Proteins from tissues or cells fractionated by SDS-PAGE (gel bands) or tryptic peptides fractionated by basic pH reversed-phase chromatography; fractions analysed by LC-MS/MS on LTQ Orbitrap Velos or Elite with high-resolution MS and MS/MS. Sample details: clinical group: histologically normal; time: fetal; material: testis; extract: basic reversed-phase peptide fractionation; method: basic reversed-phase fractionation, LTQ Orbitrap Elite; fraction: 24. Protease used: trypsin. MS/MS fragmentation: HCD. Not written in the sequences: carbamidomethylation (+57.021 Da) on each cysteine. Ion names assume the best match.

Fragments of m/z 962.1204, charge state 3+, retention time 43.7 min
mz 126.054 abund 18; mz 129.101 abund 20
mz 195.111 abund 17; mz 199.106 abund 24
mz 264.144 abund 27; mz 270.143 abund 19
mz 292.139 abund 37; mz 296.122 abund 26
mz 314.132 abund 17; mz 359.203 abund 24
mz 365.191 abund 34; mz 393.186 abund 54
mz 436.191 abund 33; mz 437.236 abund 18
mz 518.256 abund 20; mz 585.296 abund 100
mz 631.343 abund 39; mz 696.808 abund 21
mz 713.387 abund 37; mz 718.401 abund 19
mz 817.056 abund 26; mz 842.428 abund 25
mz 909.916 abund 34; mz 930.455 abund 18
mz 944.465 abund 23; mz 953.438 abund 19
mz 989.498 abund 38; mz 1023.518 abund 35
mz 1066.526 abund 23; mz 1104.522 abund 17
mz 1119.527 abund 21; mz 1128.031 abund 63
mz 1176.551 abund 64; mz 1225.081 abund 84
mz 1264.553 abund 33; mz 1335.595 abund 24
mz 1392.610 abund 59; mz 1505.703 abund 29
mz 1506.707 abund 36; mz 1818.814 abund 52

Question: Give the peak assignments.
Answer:
195.111  int. PP
292.139  int. PGH
296.122  int. PSE-18
314.132  int. PSE
359.203  y3
436.191  b4
437.236  int. PPEI
518.256  int. PPPPE
585.296  y5
631.343  int. PPPPEI
696.808  y12^2
713.387  y6
842.428  y7
909.916  y16^2
953.438  b9
989.498  y8
1066.526  b10
1104.522  y9
1119.527  y20-17^2
1128.031  y20^2
1176.551  y21^2
1225.081  y22^2
1264.553  y10
1335.595  y11
1392.610  y12
1505.703  y13
1506.707  y13 M+1
1818.814  y16

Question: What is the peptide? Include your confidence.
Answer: [+43.0058]-TPGHPPPPEIPSELGACDFEKPESPR (confidence 99%)

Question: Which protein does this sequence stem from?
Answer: Golgi-specific brefeldin A-resistance guanine nucleotide exchange factor 1 (GBF1, Q92538), residues 1751 to 1776.

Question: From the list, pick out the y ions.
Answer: y3, y5, y6, y7, y8, y9, y10, y11, y12, y13, y16, y20, y21 and y22.